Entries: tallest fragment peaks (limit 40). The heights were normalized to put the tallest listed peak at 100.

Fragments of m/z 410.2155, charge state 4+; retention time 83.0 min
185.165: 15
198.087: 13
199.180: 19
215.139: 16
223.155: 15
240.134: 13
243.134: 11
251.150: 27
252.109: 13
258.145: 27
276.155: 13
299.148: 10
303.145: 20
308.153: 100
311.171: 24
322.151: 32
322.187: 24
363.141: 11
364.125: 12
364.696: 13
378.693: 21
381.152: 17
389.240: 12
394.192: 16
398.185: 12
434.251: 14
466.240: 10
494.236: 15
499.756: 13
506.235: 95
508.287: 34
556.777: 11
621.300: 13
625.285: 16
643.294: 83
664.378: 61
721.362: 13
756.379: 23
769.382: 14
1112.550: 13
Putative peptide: YRADHLIENHIEK
Probability: 99%
Formula: C72H112N22O22
Precursor error: +0.5 ppm
Share of listed intensity explained: 59%
Backbone bonds with an ion: 8 of 12
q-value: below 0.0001
Protein match: Glycine--tRNA ligase (glyQS, Q8KAB1)
Residues: 93-105
Protein's organism: Chlorobaculum tepidum
Measured neutral mass: 1636.833 Da
Order taken from the database: Y1-D4, E12-K13
Matched peaks:
m/z 506.235: b4
m/z 643.294: b5
m/z 508.287: y4-H2O
m/z 322.151: b5++
m/z 251.150: int(HL)
m/z 258.145: y2-H2O
m/z 756.379: b6
m/z 378.693: b6++
m/z 303.145: b2-NH3
m/z 381.152: int(ENH)
m/z 625.285: b5-H2O
m/z 215.139: int(IE-CO)
m/z 494.236: int(IENH)
m/z 223.155: int(HL-CO)
m/z 769.382: y6
m/z 252.109: int(NH)
m/z 1112.550: b9
m/z 499.756: b8++
m/z 276.155: y2
m/z 389.240: y3
m/z 556.777: b9++
m/z 243.134: int(IE)
m/z 363.141: int(ENH-H2O)

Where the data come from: The biological source of the sample is Chlorobaculum tepidum TLS. Experimental condition: material: whole cell lysate; time: 20 hours post incubation. Proteolysis: trypsin. Fragmentation was carried out by HCD.